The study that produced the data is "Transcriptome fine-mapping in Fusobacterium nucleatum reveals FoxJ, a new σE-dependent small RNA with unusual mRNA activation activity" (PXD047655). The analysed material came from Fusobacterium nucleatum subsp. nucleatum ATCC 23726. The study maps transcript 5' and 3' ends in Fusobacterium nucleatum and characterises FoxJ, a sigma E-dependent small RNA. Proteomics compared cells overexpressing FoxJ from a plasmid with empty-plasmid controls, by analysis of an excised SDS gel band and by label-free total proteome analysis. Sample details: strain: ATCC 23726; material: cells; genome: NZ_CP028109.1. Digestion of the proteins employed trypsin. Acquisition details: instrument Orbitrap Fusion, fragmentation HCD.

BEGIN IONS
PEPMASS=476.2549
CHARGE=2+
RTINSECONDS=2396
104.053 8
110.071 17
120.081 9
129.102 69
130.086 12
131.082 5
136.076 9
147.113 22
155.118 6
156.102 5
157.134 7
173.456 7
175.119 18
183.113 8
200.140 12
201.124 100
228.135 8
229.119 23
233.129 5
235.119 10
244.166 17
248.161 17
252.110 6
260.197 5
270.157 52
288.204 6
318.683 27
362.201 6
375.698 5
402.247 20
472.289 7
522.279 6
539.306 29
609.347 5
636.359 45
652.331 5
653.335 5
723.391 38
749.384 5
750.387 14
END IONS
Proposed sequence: DISPHNIR
Estimated probability: 0.99
Alternative assignments: none close
Modified residues: none | Molecular formula: C40H66N14O13 | Mass error: +2.0 ppm | Share of listed intensity explained: 62% | Cleavages seen: 6 of 7 | From protein: Site-specific recombinase, phage integrase family (HMPREF0397_1317, D5RDN2) | Species: Fusobacterium nucleatum | Precursor neutral mass: 950.495 Da | Residues the ladder does not order: D1-I2
Fragment assignments:
mz,ion
175.12,y1
288.20,y2
402.25,y3
539.31,y4
270.16,y4^2
636.36,y5
318.68,y5^2
723.39,y6
362.20,y6^2
229.12,b2
522.28,y4-17
201.12,a2
200.14,int NI-28
228.14,int NI
235.12,int PH
252.11,int HN
110.07,Imm-H